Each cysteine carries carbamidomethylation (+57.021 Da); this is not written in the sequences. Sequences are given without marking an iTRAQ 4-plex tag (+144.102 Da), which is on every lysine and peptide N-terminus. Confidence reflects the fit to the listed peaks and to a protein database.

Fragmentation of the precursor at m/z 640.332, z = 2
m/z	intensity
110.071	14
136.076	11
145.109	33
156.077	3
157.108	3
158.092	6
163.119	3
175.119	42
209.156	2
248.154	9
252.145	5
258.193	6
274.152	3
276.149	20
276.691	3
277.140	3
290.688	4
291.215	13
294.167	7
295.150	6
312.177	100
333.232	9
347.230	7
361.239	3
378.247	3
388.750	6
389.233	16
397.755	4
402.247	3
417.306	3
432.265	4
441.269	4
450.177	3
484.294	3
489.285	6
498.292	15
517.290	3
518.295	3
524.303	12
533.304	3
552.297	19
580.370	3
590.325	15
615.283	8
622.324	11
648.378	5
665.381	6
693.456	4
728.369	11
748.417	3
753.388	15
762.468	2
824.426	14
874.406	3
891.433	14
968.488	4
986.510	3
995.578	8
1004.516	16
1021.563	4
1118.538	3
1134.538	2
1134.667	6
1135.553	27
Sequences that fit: {"MLYLTSDHR": "99%"}
Monoisotopic mass: 1278.6512 Da
Explained intensity: 60%
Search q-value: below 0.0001
Protein's organism: Mus musculus
Neutral mass: 1278.649 Da
Stretches of unproven order: T5-D7
Fragment assignments:
175.119: y1 +R
312.177: y2 +H
615.283: y5 +TSD
728.369: y6 +L
891.433: y7 +Y
1004.516: y8 +L
276.149: b1 +M
389.233: b2 +L
552.297: b3 +Y
665.381: b4 +L
968.488: b7 +TSD
157.108: y1-H2O
158.092: y1-NH3
294.167: y2-H2O
295.150: y2-NH3
874.406: y7-NH3
986.510: y8-H2O
748.417: b5-H2O
248.154: a1
361.239: a2
524.303: a3
110.071: H immonium
136.076: Y immonium
145.109: whole tag

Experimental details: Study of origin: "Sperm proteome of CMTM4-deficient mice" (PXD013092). Sample source (organism): Mus musculus. Conditions of this sample: material: sperm; itraq mix: Cmtm4 knockout and wild type. Protease for the digest: trypsin. Mass spectrometer used: Q Exactive.